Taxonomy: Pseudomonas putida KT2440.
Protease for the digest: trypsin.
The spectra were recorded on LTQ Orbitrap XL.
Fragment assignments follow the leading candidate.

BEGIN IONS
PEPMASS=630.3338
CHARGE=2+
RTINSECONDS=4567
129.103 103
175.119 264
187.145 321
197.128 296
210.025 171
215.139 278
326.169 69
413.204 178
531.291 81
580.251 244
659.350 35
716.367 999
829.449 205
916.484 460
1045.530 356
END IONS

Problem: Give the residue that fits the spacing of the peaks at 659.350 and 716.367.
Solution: Gap: 57.017 | Match: glycine (G) | Residue mass: 57.021

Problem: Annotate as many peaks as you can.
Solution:
  175.119 y1
  531.291 y4
  659.350 y5
  716.367 y6
  829.449 y7
  916.484 y8
  1045.530 y9
  215.139 b2
  197.128 b2-H2O
  326.169 b3-H2O
  413.204 b4-H2O
  187.145 a2

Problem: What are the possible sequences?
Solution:
1. LTESIGQQVER, probability 99%

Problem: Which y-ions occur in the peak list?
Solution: y1, y4, y5, y6, y7, y8 and y9.

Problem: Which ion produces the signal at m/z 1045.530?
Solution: m/z 1045.530 corresponds to y9, i.e. the last 9 residues (ESIGQQVER), charge 1+.